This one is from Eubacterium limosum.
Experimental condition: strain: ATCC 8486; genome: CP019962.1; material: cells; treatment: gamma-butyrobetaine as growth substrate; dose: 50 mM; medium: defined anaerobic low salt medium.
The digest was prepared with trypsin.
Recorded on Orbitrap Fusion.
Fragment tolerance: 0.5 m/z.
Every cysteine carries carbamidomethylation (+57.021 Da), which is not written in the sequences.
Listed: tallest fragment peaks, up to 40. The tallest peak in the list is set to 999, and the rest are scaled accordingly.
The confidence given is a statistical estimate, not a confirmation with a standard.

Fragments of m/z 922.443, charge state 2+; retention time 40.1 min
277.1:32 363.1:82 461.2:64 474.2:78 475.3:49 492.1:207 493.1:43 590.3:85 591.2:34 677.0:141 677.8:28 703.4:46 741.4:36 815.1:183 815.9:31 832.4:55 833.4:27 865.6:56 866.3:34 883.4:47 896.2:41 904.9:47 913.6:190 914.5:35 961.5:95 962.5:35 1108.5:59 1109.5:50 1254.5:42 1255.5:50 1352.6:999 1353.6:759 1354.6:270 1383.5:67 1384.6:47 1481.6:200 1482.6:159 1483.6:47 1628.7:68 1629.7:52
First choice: NTFEPFFEEIESNLK
Reliability: 0.99
Alternatives: nothing close
Chemical formula: C85H122N18O28 | Monoisotopic mass: 1842.8676 Da | Share of listed intensity explained: 88% | Backbone bonds with an ion: 11 of 14 | Protein match: Flavodoxin (B2M23_10150, A0AAC9W3B5) | Residues: 73-87 | Measured neutral mass: 1842.871 Da | Residues the ladder does not order: S12-K15
Fragment matches:
277.1 32 none
363.1 82 b3
461.2 64 y4
474.2 78 b4-H2O
475.3 49 none
492.1 207 b4
493.1 43 b4 isotope
590.3 85 y5
591.2 34 y5 isotope
677.0 141 y11²⁺
677.8 28 none
703.4 46 y6
741.4 36 y12²⁺
815.1 183 y13²⁺
815.9 31 none
832.4 55 y7
833.4 27 y7 isotope
865.6 56 y14²⁺
866.3 34 b7-NH3
883.4 47 b7
896.2 41 none
904.9 47 none
913.6 190 prec-H2O²⁺
914.5 35 none
961.5 95 y8
962.5 35 y8 isotope
1108.5 59 y9
1109.5 50 y9 isotope
1254.5 42 b10
1255.5 50 y10
1352.6 999 y11
1353.6 759 y11 isotope
1354.6 270 none
1383.5 67 b11
1384.6 47 b11 isotope
1481.6 200 y12
1482.6 159 y12 isotope
1483.6 47 none
1628.7 68 y13
1629.7 52 y13 isotope